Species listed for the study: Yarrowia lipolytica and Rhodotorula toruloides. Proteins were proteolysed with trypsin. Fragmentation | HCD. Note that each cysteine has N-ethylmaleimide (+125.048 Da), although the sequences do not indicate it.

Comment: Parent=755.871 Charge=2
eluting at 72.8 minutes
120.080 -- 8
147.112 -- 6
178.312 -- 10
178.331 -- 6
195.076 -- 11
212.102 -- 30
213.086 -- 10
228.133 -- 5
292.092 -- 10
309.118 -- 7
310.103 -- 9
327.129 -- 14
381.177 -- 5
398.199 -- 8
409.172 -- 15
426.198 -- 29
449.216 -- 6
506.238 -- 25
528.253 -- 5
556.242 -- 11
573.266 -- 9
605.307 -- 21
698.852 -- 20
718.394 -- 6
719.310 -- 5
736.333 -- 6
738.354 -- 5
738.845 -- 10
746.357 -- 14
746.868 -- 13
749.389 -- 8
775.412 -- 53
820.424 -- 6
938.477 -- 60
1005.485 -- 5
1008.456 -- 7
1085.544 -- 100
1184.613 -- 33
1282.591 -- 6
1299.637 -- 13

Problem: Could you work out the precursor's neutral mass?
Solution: 1509.727 Da. Working: subtract the proton mass 1.00728 from the m/z, then multiply by 2.

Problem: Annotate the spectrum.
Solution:
147.112	y1
449.216	y4
506.238	y5
605.307	y6
718.394	y7
775.412	y8
938.477	y9
1085.544	y10
1184.613	y11
1299.637	y12
698.852	y13^2+
212.102	b2
327.129	b3
426.198	b4
573.266	b5
736.333	b6
195.076	b2-17
309.118	b3-18
310.103	b3-17
409.172	b4-17
556.242	b5-17
719.310	b6-17
746.868	prec-18^2+
213.086	int PD
120.080	immonium F

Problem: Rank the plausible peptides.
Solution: NPDVFYGLVGGNMK
Confidence: 0.99
Next best: none in contention

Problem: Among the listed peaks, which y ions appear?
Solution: y1, y4, y5, y6, y7, y8, y9, y10, y11, y12 and y13.

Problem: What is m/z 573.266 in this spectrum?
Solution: The ion b5 accounts for m/z 573.266: the first 5 residues (NPDVF), charge 1+.

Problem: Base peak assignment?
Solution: m/z 1085.544 is identified as y10, representing the last 10 residues (FYGLVGGNMK), charge 1+.